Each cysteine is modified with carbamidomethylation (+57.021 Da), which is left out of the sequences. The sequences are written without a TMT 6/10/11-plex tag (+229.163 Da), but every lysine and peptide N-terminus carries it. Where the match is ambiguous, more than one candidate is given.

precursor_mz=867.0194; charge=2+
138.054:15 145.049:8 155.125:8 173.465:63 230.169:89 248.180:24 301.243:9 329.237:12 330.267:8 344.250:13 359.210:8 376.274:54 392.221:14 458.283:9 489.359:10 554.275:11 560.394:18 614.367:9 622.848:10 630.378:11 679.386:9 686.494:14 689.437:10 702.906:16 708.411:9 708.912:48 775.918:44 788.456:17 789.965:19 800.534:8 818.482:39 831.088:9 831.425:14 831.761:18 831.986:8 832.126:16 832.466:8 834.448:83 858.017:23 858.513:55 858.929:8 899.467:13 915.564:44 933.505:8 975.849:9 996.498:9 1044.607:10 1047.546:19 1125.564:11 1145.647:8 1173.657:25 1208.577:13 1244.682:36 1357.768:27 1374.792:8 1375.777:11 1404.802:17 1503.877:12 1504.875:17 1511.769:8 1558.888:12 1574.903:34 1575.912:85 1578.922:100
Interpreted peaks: 376.274 [y_1 +K], 489.359 [y_2 +I], 560.394 [y_3 +A], 689.437 [y_4 +E], 818.482 [y_5 +E], 933.505 [y_6 +D], 1047.546 [y_7 +N], 1404.802 [y_8 +K], 702.906 [y_8++], 329.237 [b_1 +V], 686.494 [b_2 +K], 800.534 [b_3 +N], 915.564 [b_4 +D], 458.283 [b_4++], 1044.607 [b_5 +E], 1173.657 [b_6 +E], 1244.682 [b_7 +A], 622.848 [b_7++], 1357.768 [b_8 +I], 679.386 [b_8++], 301.243 [a_1], 1145.647 [a_6], 858.017 [p-H2O++], 858.513 [p-NH3++], 230.169 [intact tag]
First choice: VKNDEEAIK
Match confidence: near certain
Mods: only the fixed ones
Chemical formula: C68[13C]12H136N15[15N]3O23
Calculated mass: 1732.0339 Da
Bonds covered: 8 of 8
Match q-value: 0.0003
From protein: aldehyde dehydrogenase (NAD(+)) (CTHT_0031090, G0S486)
Residues: 378-386
Organism: Chaetomium thermophilum

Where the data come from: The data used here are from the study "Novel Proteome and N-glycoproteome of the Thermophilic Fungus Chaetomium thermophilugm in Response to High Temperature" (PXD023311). Species: Thermochaetoides thermophila. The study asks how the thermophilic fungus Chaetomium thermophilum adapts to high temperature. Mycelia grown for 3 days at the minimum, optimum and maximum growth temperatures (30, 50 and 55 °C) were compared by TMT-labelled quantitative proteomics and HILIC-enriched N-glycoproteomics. The sample: strain: CGMCC 3.17990; material: mycelium; medium: CCM medium; time: 3 days growth; temperature: 30, 50 and 55 °C mixed in one TMT set; fraction: 12. Proteins were subjected to digestion with trypsin. Instrument: Q Exactive Plus, HCD.